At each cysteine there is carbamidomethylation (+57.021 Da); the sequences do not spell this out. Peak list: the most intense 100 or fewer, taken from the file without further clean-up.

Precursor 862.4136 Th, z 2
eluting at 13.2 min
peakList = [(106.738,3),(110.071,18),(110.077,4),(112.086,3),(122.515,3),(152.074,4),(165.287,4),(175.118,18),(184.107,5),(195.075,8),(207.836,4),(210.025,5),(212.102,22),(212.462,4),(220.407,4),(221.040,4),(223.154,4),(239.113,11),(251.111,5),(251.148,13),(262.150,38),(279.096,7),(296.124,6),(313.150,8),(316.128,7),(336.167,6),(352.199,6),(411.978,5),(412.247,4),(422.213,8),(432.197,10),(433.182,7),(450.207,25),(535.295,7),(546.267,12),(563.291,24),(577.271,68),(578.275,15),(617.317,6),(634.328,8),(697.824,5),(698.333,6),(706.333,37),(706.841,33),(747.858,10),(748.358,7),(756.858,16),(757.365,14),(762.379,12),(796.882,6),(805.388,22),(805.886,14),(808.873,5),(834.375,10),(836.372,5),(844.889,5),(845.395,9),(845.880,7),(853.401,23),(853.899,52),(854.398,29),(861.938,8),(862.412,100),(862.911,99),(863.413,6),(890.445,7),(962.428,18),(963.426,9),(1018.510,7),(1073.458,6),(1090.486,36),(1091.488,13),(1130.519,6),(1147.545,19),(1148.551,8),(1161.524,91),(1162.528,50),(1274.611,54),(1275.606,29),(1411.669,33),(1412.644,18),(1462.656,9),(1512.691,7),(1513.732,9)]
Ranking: {"NPTHLAQQQEPW(diox)SR": 0.90}
PTMs: dioxidation on W12; Formula: C73H110N24O25; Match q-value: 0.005; Protein's organism: Homo sapiens; Observed mass: 1722.813 Da
Marked peaks: 175.118: y1, 262.150: y2, 577.271: y4, 834.375: y6, 962.428: y7, 1090.486: y8, 1161.524: y9, 1274.611: y10, 1411.669: y11, 706.333: y11^2+, 756.858: y12^2+, 805.388: y13^2+, 212.102: b2, 313.150: b3, 450.207: b4, 563.291: b5, 634.328: b6, 762.379: b7, 890.445: b8, 1018.510: b9, 1147.545: b10, 1462.656: b12, 1073.458: y8-17, 697.824: y11-17^2+, 747.858: y12-18^2+, 195.075: b2-17, 296.124: b3-17, 432.197: b4-18, 433.182: b4-17, 546.267: b5-17, 1130.519: b10-17, 184.107: a2, 422.213: a4, 535.295: a5, 853.401: precursor-18^2+, 853.899: precursor-17^2+, 862.412: precursor^2+, 223.154: int(HL-28), 239.113: int(TH), 251.148: int(HL), 316.128: int(PW(diox)), 336.167: int(PTH), 352.199: int(THL), 110.071: immonium H, 112.086: immonium R-17, 578.275: y4 iso1, 706.841: y11^2+ iso1, 748.358: y12-18^2+ iso1, 757.365: y12^2+ iso1, 805.886: y13^2+ iso1, 854.398: precursor-17^2+ iso1, 862.911: precursor^2+ iso1, 863.413: precursor^2+ iso2, 963.426: y7 iso1, 1091.488: y8 iso1, 1148.551: b10 iso1, 1162.528: y9 iso1, 1275.606: y10 iso1

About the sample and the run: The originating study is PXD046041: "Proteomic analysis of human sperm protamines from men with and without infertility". Species of origin: Homo sapiens. Conditions of this sample: material: sperm; extract: acid-extracted protamines, gel bands of protamine 1 and 2. The peptides come from proteins digested with trypsin. The instrument was Orbitrap Fusion Lumos.